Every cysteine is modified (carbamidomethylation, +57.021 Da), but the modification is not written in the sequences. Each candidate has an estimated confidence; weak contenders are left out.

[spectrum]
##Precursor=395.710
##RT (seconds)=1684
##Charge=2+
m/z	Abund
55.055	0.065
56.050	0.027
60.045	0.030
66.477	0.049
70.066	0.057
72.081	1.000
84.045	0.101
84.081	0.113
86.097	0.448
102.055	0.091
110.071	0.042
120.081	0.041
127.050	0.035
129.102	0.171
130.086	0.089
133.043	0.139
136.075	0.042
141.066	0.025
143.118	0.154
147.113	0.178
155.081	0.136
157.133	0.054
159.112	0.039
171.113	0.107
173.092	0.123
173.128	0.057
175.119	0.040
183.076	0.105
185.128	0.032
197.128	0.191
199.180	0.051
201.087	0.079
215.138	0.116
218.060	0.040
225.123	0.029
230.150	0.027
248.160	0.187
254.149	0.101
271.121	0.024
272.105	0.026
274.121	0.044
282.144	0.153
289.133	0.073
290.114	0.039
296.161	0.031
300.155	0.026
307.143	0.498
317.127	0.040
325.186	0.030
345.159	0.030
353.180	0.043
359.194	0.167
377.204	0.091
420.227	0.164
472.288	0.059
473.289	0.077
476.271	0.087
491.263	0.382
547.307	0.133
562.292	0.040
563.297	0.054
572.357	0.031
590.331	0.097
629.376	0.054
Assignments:
imm. V 72.081
imm. E-H2O 84.045
imm. K-NH3 84.081
imm. L/I 86.097
a1 102.055
y1-H2O 129.102
y1-NH3 130.086
imm. C(cam) 133.043
internal-AV-CO 143.118
y1 147.113
internal-AI-CO 157.133
internal-AV 171.113
a2 173.092
b2-H2O 183.076
internal-AI 185.128
b2 201.087
internal-IC 274.121
b3-H2O 282.144
y2-H2O 289.133
y2-NH3 290.114
b3 300.155
y2 307.143
internal-AIC 345.159
b4-H2O 353.180
y3 420.227
y4 491.263
y5 590.331
Likeliest peptide: EAVAICK
Chance of being right: 0.99
Competing matches: none
Elemental formula: C33H59N9O11S
Theoretical neutral mass: 789.4055 Da
Matched intensity: 66%
Bond coverage: 5 of 6
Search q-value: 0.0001
Measured neutral mass: 789.405 Da

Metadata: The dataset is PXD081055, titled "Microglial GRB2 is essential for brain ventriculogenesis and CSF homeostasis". Sample origin: Mus musculus. Sample details: material: whole brain; genotype: wild type (Grb2 fl/fl control). The protein sample was treated with trypsin for digestion. Fragmentation was carried out by HCD, with Q Exactive Plus as the instrument.